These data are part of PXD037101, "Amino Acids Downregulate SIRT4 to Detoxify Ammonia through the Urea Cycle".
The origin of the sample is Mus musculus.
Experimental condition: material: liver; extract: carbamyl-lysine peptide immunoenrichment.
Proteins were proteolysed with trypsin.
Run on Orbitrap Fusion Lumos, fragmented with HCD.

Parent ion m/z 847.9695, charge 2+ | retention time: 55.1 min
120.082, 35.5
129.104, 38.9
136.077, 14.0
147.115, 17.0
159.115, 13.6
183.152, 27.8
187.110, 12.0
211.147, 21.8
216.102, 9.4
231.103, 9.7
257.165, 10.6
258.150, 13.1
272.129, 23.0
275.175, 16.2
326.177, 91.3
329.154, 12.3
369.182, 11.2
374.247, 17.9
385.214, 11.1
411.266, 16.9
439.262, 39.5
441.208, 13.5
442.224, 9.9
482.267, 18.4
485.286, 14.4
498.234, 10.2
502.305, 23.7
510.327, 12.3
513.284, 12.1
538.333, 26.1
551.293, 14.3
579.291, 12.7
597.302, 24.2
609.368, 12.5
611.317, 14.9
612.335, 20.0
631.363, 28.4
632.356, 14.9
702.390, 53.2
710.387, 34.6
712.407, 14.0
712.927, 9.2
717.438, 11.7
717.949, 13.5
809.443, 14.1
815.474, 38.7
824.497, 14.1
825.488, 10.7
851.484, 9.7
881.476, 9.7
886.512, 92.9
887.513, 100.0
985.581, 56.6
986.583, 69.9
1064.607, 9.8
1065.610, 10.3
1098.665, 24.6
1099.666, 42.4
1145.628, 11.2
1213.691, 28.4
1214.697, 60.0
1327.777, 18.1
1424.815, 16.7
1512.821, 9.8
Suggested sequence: VGDPLDLVALAEQVQK
Reliability: confident
Close rivals: none close
Theoretical neutral mass: 1693.9251 Da | Intensity explained: 62% | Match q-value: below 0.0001 | Residues whose order the peaks leave open: V1-D3
Assignments: a2 = 129.10 | y1 = 147.12 | y2-H2O = 257.17 | y2-NH3 = 258.15 | b3 = 272.13 | y2 = 275.18 | DPL internal = 326.18 | b4 = 369.18 | y3 = 374.25 | ALAE internal = 385.21 | PLDL internal = 439.26 | b5 = 482.27 | y4 = 502.31 | PLDLV internal = 538.33 | b6-H2O = 579.29 | b6 = 597.30 | PLDLVA internal = 609.37 | y6 = 702.39 | b7 = 710.39 | b8 = 809.44 | y7 = 815.47 | y8 = 886.51 | y8 M+1 = 887.51 | y9 = 985.58 | y9 M+1 = 986.58 | b11 = 1064.61 | b11 M+1 = 1065.61 | y10 = 1098.67 | y11 = 1213.69